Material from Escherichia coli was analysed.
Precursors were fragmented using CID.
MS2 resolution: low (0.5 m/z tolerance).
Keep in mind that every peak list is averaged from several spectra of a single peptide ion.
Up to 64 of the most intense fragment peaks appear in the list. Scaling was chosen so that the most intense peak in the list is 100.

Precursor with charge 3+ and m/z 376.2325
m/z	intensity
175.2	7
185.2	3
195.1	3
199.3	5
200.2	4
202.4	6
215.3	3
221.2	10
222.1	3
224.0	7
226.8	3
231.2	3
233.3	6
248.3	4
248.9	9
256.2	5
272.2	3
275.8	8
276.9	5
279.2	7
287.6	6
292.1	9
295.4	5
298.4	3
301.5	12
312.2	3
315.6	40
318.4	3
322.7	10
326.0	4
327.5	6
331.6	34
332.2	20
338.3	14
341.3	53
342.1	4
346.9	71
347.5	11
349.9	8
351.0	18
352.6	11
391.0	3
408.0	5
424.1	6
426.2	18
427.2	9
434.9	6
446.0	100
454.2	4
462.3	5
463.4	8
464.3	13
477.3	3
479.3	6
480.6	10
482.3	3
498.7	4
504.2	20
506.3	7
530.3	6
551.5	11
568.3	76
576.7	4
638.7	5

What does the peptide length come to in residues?
Residue count: 11.

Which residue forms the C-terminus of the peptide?
K, that is, lysine.

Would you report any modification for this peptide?
None.

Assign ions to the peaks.
y6(2+) at 315.6, b7-H2O(2+) at 332.2, b7(2+) at 341.3, y7(2+) at 351.0, b4 at 426.2, y4 at 446.0, y9(2+) at 464.3, b6 at 568.3

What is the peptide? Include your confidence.
AQLLAAIDALK
Probability correct: 98%

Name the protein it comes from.
Cytoplasmic alpha-amylase (amyA, P26612), residues 81 to 91.